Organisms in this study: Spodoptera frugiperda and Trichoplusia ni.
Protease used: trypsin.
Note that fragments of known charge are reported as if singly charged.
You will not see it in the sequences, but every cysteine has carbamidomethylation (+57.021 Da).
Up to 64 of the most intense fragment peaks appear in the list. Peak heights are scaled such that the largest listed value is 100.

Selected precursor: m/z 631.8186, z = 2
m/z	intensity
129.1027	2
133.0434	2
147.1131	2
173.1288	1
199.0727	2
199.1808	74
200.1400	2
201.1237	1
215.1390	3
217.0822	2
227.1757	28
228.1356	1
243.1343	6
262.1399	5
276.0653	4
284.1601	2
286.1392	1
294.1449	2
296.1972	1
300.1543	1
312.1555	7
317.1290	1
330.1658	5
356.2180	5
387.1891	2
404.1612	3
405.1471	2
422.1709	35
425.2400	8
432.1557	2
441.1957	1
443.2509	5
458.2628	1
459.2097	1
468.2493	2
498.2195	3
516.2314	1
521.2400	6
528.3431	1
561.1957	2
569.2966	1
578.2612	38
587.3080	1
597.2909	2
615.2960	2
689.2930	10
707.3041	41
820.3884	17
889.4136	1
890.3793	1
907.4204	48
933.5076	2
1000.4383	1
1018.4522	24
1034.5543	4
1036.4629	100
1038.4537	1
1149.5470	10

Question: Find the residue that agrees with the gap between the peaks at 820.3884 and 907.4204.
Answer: The two peaks differ by 87.0320; this matches serine (S), residue mass 87.0320.

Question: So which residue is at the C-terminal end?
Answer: The residue is lysine (K).

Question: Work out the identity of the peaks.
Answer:
y_1-H2O 129.1027
imm C(cam) 133.0434
y_1 147.1131
int. SI-CO 173.1288
int. ES-H2O 199.0727
a_2 199.1808
int. SI 201.1237
int. IE-CO 215.1390
int. ES 217.0822
b_2 227.1757
int. IE 243.1343
y_2 262.1399
int. CD 276.0653
int. EGV 286.1392
int. IEG 300.1543
int. IES-H2O 312.1555
int. GVC 317.1290
int. IES 330.1658
b_3 356.2180
int. SIEG 387.1891
y_3-H2O 404.1612
y_3-NH3 405.1471
y_3 422.1709
b_4-H2O 425.2400
int. GVCD 432.1557
b_4 443.2509
int. ESIE 459.2097
y_4 521.2400
y_5 578.2612
y_6-H2O 689.2930
y_6 707.3041
y_7 820.3884
y_8-H2O 889.4136
y_8 907.4204
y_9-H2O 1018.4522
y_9 1036.4629
y_10 1149.5470

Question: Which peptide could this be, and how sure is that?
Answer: LIESIEGVCDK
Est. probability: 0.99